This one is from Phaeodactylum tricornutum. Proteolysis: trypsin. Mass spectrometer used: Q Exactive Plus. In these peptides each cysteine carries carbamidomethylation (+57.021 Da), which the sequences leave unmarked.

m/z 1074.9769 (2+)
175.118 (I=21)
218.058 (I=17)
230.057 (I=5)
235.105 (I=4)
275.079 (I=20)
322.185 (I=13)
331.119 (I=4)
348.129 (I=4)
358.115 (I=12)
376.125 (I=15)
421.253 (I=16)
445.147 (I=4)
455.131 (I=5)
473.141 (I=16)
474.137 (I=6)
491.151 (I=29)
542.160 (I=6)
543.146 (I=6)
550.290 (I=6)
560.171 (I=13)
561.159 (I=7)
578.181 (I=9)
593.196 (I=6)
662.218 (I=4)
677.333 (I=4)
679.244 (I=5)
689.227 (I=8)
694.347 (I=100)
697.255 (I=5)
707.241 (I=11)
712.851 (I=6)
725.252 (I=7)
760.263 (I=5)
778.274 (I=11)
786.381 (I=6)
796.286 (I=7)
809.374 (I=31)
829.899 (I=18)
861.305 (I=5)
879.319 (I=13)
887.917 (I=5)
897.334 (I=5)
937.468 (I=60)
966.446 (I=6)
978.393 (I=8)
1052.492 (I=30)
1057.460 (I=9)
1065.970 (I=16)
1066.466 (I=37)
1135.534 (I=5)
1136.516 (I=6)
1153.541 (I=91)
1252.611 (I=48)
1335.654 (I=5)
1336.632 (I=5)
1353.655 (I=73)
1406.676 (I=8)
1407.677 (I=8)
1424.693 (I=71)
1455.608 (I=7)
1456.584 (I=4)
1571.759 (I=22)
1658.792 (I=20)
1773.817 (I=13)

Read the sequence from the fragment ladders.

For precursor m/z 1074.9769 and charge 2+: neutral mass 2147.939 Da.

y ladder, starting at 19.018 for water plus a proton, read from the C-terminus:
y1 175.118: +156.100 = R
y2 322.185: +147.067 = F
y3 421.253: +99.068 = V
y4 550.290: +129.037 = E
y6 694.347: +144.057 = a gap consistent with G + S
y7 809.374: +115.027 = D
y8 937.468: +128.094 = K
y9 1052.492: +115.024 = D
y10 1153.541: +101.049 = T
y11 1252.611: +99.070 = V
y12 1353.655: +101.044 = T
y13 1424.693: +71.038 = A
y14 1571.759: +147.066 = F
y15 1658.792: +87.033 = S
y16 1773.817: +115.025 = D
Taking the last y ion from MH+ leaves 375.13 = residues not identified by this step

b ions, from the N-terminus, starting at a proton (1.007):
b2 218.058: +217.051 = a gap consistent with C(+57.02) + G
b3 275.079: +57.021 = G
b4 376.125: +101.046 = T
b5 491.151: +115.026 = D
b6 578.181: +87.030 = S
b7 725.252: +147.071 = F
b8 796.286: +71.034 = A
b9 897.334: +101.048 = T
b? 1455.608: +558.274 = residues not identified by this step

So far the sequence reads <217.051>GTDSFATVTDKD<144.057>EVFR, with masses in place of the unread parts.

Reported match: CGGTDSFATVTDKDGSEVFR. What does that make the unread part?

Gap 217.051 -> C[Carbamidomethyl]G (217.052)
Gap 144.057 -> GS (144.053)
Its calculated mass is 2147.943 Da, and the precursor gives 2147.939.

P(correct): 0.98
Annotation: 175.118 y1 | 322.185 y2 | 421.253 y3 | 550.290 y4 | 694.347 y6 | 809.374 y7 | 937.468 y8 | 1052.492 y9 | 1153.541 y10 | 1252.611 y11 | 1353.655 y12 | 677.333 y12++ | 1424.693 y13 | 712.851 y13++ | 1571.759 y14 | 786.381 y14++ | 1658.792 y15 | 829.899 y15++ | 1773.817 y16 | 966.446 y18++ | 218.058 b2 | 275.079 b3 | 376.125 b4 | 491.151 b5 | 578.181 b6 | 725.252 b7 | 796.286 b8 | 897.334 b9 | 1455.608 b14 | 1135.534 y10-H2O | 1136.516 y10-NH3 | 1335.654 y12-H2O | 1336.632 y12-NH3 | 1406.676 y13-H2O | 1407.677 y13-NH3 | 358.115 b4-H2O | 473.141 b5-H2O | 560.171 b6-H2O | 707.241 b7-H2O | 778.274 b8-H2O | 879.319 b9-H2O | 978.393 b10-H2O | 348.129 a4 | 697.255 a7 | 1065.970 precursor-H2O++ | 1066.466 precursor-NH3++ | 235.105 internal SF